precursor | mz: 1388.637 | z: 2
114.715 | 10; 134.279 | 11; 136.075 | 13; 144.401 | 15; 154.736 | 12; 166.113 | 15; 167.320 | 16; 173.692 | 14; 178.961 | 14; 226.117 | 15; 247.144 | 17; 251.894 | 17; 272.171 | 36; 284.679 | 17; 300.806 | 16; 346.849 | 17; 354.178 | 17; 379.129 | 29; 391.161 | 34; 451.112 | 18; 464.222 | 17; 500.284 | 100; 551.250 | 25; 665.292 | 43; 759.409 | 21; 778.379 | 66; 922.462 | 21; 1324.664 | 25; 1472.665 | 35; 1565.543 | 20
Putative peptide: (+26)-FTFENLYSLYGDNTYYTGTPQQK (toss-up)
Interpreted peaks:
136.075: imm(Y)
226.117: internal PQ
247.144: a2
354.178: internal PQQ
391.161: internal FEN
500.284: y4
551.250: b4
665.292: b5
759.409: y7
778.379: b6
922.462: y8
1472.665: y13

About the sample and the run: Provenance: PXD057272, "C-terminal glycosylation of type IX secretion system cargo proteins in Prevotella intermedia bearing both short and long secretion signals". Source species: Prevotella intermedia ATCC 25611 = DSM 20706. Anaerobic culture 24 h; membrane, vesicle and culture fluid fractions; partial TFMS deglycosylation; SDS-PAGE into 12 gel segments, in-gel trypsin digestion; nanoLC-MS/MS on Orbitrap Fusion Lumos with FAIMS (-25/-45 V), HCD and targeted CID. The sample: strain: ATCC 25611; medium: brain-heart infusion and tryptic soy broth with hemin, vitamin K and cysteine; time: 24 h growth. Digestion enzyme: trypsin. The instrument in this experiment was Orbitrap Fusion Lumos.